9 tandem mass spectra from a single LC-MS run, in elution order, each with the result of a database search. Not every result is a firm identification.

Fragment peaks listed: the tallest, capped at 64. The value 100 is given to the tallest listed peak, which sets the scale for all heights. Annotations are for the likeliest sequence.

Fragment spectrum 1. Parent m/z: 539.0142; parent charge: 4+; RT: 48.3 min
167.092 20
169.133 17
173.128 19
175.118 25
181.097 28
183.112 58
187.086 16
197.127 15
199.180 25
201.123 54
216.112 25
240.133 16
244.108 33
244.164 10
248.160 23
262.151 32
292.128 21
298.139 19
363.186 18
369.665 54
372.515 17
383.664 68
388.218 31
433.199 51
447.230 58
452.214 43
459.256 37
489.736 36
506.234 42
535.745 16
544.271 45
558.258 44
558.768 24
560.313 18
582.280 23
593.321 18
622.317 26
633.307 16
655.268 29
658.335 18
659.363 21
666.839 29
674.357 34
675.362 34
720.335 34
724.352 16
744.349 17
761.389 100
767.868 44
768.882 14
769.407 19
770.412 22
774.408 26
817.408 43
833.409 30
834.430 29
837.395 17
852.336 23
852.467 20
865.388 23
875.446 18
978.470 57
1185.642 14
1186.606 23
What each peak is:
mz,ion
248.160,y2
452.214,y4
622.317,y6
383.664,b6 2+
865.388,b7
433.199,b7 2+
978.470,b8
489.736,b8 2+
372.515,b9 3+
658.335,b11 2+
388.218,y4-CH4SO
875.446,y9-CH4SO
837.395,a7
Sequence: ADRDNH(+57.02)VLHVTDTGIGM(+15.99)TK
Probability correct: 0.35
Not ruled out: something else, 0.65

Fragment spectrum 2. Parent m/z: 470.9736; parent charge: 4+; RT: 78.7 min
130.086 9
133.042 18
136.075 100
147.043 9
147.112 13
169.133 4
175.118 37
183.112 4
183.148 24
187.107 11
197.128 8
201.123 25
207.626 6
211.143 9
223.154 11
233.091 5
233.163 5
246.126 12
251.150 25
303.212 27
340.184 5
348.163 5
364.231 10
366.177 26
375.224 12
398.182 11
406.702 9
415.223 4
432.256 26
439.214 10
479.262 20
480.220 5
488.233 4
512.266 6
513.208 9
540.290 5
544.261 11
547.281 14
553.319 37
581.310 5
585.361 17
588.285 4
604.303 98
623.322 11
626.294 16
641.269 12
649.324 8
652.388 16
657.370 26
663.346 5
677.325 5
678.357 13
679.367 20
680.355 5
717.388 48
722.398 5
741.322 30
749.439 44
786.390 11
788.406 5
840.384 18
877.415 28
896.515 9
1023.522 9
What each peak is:
mz,ion
175.118,y1
303.212,y2
432.256,y3
547.281,y4
604.303,y5
717.388,y6
877.415,y7
439.214,y7 2+
415.223,y3-NH3
207.626,y3-H2O 2+
840.384,b7-CH4SO
364.231,internal-IHI
366.177,internal-DIH
398.182,internal-HIM(+15.99)
479.262,internal-DIHI
513.208,internal-HIM(+15.99)D
133.042,immonium C(cam)
136.075,immonium Y
Sequence: YDIHIM(+15.99)DVC(+57.02)LGDEKR as its M+1 isotope
Probability correct: 0.98
Modified residues: oxidation on M6 and carbamidomethylation on C9
Molecular formula: C79H126N22O27S2
Cleavages seen: 7 of 14

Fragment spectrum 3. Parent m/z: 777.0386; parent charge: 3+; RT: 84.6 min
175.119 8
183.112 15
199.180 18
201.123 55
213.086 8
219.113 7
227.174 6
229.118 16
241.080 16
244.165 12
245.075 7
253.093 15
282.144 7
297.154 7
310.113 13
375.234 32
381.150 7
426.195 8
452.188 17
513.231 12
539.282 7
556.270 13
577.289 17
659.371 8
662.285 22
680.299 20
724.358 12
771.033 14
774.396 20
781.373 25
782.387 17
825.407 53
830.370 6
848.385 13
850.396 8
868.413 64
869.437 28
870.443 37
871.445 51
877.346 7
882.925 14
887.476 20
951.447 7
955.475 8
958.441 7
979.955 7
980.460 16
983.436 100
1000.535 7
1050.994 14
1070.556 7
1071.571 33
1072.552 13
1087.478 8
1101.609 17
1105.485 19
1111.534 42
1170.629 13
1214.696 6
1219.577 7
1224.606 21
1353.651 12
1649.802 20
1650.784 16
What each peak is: no assignments
Sequence: unidentified

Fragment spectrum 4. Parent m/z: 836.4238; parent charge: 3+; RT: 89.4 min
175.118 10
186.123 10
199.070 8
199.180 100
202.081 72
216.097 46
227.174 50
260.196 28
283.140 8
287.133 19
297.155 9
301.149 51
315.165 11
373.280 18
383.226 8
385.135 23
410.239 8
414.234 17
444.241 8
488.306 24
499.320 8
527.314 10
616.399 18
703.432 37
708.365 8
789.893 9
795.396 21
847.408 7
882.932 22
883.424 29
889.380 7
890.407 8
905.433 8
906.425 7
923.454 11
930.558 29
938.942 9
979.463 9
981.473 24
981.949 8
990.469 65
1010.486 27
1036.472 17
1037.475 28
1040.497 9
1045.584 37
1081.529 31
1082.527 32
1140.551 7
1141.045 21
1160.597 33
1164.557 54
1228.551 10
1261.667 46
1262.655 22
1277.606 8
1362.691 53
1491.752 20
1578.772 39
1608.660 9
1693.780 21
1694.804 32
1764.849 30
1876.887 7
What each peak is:
mz,ion
260.196,y2
373.280,y3
488.306,y4
616.399,y5
703.432,y6
930.558,y8
1045.584,y9
1160.597,y10
1261.667,y11
1362.691,y12
1491.752,y13
1578.772,y14
789.893,y14 2+
1693.780,y15
847.408,y15 2+
1764.849,y16
882.932,y16 2+
990.469,y18 2+
1140.551,y21 2+
227.174,b2
527.314,b5
981.473,y18-H2O 2+
981.949,y18-NH3 2+
410.239,b4-H2O
1228.551,b12-NH3
199.180,a2
499.320,a5
202.081,internal-SN
216.097,internal-SQ
283.140,internal-SNV-H2O
287.133,internal-SQA
297.155,internal-LSN-H2O
301.149,internal-SNV
315.165,internal-LSN
414.234,internal-LSNV
444.241,internal-LSKD
1141.045,y21 2+ iso1
Sequence: LLSNVSQADSETTDDNLSKDILK as its M+1 isotope
Probability correct: 0.99
Modified residues: none
Molecular formula: C104H176N28O43
Cleavages seen: 16 of 22

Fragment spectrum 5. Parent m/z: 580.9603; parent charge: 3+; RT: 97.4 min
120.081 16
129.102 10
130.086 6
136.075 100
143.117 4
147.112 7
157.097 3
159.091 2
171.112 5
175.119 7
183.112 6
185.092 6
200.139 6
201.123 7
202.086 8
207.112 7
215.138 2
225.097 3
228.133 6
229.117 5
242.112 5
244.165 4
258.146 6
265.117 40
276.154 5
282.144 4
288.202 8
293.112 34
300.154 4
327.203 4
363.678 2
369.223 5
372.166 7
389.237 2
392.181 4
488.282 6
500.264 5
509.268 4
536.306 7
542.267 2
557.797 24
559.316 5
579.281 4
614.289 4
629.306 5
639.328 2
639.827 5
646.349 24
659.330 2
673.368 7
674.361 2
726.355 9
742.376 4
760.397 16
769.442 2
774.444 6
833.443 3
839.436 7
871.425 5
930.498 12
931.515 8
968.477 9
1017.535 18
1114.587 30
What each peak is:
mz,ion
147.112,y1
276.154,y2
389.237,y3
536.306,y4
673.368,y5
760.397,y6
930.498,y8
1017.535,y9
509.268,y9 2+
1114.587,y10
557.797,y10 2+
639.328,y11 2+
293.112,b2
392.181,b3
129.102,y1-H2O
130.086,y1-NH3
258.146,y2-H2O
500.264,y9-H2O 2+
265.117,a2
143.117,internal-VA-CO
157.097,internal-PS-CO
171.112,internal-VA
183.112,internal-IS-H2O
185.092,internal-PS
201.123,internal-IS
225.097,internal-SH
229.117,internal-EV
242.112,internal-PSG
282.144,internal-EVA-H2O
300.154,internal-EVA
372.166,internal-SHF
120.081,immonium F
136.075,immonium Y
639.827,y11 2+ iso1
Sequence: YEVAYPSGISHFLEK as its M+1 isotope
Probability correct: 0.99
Modified residues: none
Molecular formula: C82H118N18O24
Cleavages seen: 12 of 14

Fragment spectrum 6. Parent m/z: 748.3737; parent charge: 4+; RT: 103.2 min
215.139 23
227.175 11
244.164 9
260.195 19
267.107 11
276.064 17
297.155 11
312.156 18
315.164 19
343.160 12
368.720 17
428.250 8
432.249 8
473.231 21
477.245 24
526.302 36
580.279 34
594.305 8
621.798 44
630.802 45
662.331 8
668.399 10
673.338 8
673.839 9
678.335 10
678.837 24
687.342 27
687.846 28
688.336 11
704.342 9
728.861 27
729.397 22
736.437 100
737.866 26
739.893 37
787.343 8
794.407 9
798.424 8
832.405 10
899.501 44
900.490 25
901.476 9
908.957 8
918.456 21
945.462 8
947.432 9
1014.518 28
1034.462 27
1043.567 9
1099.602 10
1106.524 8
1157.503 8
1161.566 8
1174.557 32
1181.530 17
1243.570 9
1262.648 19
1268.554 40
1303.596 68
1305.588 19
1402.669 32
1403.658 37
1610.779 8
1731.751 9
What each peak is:
mz,ion
260.195,y2
526.302,y4
736.437,y6
368.720,y6 2+
899.501,y7
1014.518,y8
1174.557,y9
1303.596,y10
1402.669,y11
215.139,b2
687.342,b13 2+
737.866,b14 2+
794.407,b15 2+
918.456,b9-NH3
678.335,b13-H2O 2+
678.837,b13-NH3 2+
728.861,b14-H2O 2+
244.164,a3
227.175,internal-II
267.107,internal-HE
276.064,internal-C(+57.02)D
343.160,internal-IGDG
477.245,internal-PLHE
687.846,b13 2+ iso1
Sequence: TIGDGIIHQSHVDTIVEC(+57.02)DYPLHELK as its M+1 isotope
Probability correct: 0.90
Modified residues: carbamidomethylation on C18
Molecular formula: C131H205N35O43S
Cleavages seen: 11 of 25

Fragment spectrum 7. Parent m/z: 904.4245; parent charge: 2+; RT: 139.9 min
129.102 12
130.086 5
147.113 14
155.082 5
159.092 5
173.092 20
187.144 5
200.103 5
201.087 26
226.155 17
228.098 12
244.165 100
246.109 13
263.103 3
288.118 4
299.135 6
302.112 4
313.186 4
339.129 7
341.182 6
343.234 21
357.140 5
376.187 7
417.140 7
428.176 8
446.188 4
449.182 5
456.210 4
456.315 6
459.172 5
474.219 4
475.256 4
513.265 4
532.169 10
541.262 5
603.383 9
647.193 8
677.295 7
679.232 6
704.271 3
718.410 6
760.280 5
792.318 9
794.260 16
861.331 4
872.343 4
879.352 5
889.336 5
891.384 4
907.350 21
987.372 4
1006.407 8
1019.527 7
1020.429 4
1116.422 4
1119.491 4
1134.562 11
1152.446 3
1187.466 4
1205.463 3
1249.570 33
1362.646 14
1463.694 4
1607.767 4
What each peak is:
mz,ion
147.113,y1
244.165,y2
343.234,y3
456.315,y4
603.383,y5
718.410,y6
1019.527,y8
1134.562,y9
1249.570,y10
1362.646,y11
1463.694,y12
1607.767,y14
201.087,b2
288.118,b3
446.188,b5
1205.463,b11
129.102,y1-H2O
130.086,y1-NH3
226.155,y2-H2O
428.176,b5-H2O
541.262,b6-H2O
1187.466,b11-H2O
173.092,a2
228.098,internal-SGT-H2O
246.109,internal-SGT
263.103,internal-DF
302.112,internal-DW
376.187,internal-DFL
417.140,internal-DDW
449.182,internal-WDF
459.172,internal-LDDD
475.256,internal-DFLV
532.169,internal-DDDW
159.092,immonium W
Sequence: AESGTLDDDWDFLVPK
Probability correct: 0.75
Not ruled out: something else, 0.25

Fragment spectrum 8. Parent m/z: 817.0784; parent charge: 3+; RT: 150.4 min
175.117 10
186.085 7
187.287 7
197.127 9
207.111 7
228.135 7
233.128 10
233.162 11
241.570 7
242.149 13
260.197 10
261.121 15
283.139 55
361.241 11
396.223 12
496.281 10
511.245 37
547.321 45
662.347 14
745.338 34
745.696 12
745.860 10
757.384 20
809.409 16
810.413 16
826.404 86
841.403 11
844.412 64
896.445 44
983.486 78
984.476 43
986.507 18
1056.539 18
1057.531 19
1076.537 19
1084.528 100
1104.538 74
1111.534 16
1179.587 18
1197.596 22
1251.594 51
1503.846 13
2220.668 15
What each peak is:
mz,ion
260.197,y2
361.241,y3
547.321,y4
662.347,y5
809.409,y6
896.445,y7
983.486,y8
1084.528,y9
1197.596,y10
197.127,b2
757.384,b7
844.412,b8
1104.538,b10
1251.594,b11
1179.587,y10-H2O
745.860,y12-NH3 2+
826.404,b8-H2O
1076.537,a10
186.085,internal-GQ
233.128,internal-PY-CO
242.149,internal-QI
261.121,internal-PY
283.139,internal-PGQ
396.223,internal-PGQI
511.245,internal-PGQID
810.413,y6 iso1
Sequence: VPGQIDFSPYFLTSSFDWTIK as its M+1 isotope
Probability correct: 0.99
Modified residues: none
Molecular formula: C118H166N24O33
Cleavages seen: 13 of 20

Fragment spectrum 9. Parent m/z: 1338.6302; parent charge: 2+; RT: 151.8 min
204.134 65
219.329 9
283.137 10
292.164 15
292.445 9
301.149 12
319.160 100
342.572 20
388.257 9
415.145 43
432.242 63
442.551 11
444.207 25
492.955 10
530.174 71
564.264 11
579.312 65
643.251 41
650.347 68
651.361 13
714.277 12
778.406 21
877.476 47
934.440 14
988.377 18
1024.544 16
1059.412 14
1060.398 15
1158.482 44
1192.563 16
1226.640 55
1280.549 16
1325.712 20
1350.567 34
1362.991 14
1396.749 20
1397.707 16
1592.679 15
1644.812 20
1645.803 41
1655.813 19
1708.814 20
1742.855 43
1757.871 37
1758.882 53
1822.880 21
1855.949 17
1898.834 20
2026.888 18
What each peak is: no assignments
Sequence: unknown

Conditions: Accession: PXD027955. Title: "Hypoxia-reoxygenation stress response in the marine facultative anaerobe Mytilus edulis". Sample origin: Mytilus edulis. The sample: material: digestive gland mitochondria; extract: phosphoprotein enrichment; treatment: hypoxia-reoxygenation (10 min anoxia, 15 min reoxygenation). Digested with trypsin. Mass spectrometer used: Q Exactive.